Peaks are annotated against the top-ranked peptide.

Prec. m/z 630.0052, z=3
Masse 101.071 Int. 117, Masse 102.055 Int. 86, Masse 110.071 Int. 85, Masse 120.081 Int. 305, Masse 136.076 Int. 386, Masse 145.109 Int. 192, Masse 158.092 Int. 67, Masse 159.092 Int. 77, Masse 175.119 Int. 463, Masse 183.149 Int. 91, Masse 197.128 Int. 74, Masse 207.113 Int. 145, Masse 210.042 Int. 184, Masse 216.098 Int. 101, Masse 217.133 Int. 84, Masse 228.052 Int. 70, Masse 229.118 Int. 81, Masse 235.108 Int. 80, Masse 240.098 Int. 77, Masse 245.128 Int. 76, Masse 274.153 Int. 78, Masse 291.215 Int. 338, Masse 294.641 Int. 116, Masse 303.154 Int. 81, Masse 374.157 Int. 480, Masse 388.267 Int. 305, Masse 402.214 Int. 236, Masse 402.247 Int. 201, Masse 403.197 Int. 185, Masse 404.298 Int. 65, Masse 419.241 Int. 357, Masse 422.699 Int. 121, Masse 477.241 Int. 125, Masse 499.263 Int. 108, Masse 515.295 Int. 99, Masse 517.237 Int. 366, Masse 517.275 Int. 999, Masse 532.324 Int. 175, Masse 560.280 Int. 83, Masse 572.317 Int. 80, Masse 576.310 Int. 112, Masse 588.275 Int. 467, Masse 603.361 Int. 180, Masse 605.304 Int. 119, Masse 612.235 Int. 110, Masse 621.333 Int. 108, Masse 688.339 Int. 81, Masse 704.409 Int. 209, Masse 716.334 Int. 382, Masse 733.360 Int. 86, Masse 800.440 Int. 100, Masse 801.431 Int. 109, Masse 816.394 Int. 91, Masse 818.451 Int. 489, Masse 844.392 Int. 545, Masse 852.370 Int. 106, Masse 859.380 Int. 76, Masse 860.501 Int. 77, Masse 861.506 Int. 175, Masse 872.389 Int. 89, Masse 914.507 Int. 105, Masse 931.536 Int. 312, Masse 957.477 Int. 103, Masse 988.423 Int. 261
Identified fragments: y(1) +R at 175.12, y(3) +PF at 419.24, y(4) +I at 532.32, y(5) +A at 603.36, y(6) +T at 704.41, y(7) +N at 818.45, y(8) +L at 931.54, b(1) +(+144.10)-E at 274.15, b(2) +E at 403.20, b(3) +N at 517.24, b(4) +A at 588.28, b(5) +Q at 716.33, b(6) +Q at 844.39, b(7) +I at 957.48, y(1)-NH3 at 158.09, y(3)-NH3 at 402.21, y(4)-NH3 at 515.30, y(7)-H2O at 800.44, y(7)-NH3 at 801.43, y(8)-NH3 at 914.51, a(4) at 560.28, a(5) at 688.34, a(6) at 816.39, int NT at 216.10, int PF-CO at 217.13, int PF at 245.13, imm Q at 101.07, imm E at 102.06, imm F at 120.08, tag ion at 145.11
Rank 1: (+144.10)-EENAQQILNTAIPFR
Certainty: 0.99
PTMs: an iTRAQ 4-plex tag on the N-terminus; Precursor mass error: -1.8 ppm; Intensity explained: 52%; Protein match: FK506-binding protein-like (Fkbpl, O35450); Protein positions: 21-35; Organism: Mus musculus; Order not fixed by the main ion series: P13-F14

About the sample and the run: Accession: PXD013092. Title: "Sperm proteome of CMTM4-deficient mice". Sample origin: Mus musculus. Recorded for this sample: material: sperm; itraq mix: Cmtm4 knockout and wild type. Cleaved with trypsin. The instrument in this experiment was Q Exactive.